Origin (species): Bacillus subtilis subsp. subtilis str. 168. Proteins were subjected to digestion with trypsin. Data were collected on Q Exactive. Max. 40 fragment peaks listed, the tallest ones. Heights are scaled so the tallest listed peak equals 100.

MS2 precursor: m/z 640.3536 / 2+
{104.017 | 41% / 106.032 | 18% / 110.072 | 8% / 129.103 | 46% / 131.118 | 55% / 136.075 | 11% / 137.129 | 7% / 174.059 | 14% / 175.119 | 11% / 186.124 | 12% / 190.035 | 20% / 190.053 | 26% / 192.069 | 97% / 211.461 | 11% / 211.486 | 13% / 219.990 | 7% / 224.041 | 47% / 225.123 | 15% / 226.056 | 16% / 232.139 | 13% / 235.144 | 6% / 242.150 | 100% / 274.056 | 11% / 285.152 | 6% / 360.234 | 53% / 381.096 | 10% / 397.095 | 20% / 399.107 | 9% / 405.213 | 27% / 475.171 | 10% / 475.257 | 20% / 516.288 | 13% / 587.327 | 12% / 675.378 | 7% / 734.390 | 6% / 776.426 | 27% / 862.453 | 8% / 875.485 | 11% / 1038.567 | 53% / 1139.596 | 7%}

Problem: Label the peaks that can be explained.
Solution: y3 +GRK 360.234, y4 +N(deam) 475.257, y6 +TV 675.378, y7 +T 776.426, y8 +V 875.485, y9 +Y 1038.567, b2 +LQ 242.150, b3 +Y 405.213, y1-H2O 129.103, b2-NH3 225.123, imm Y 136.075

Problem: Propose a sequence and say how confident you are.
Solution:
* LQYVTTVN(deam)GRK: almost certain, 99%

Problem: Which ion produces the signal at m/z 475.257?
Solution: m/z 475.257, ion y4, the last 4 residues (NGRK), charge 1+.

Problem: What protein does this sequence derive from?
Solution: UDP-N-acetylmuramoylalanine--D-glutamate ligase (murD, Q03522), residues 316 to 326.

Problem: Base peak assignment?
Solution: m/z 242.150 is labelled b2, which refers to the first 2 residues (LQ), charge 1+.

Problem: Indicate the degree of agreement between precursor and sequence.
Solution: The m/z should be 640.3539 in theory, so the error is -0.4 ppm.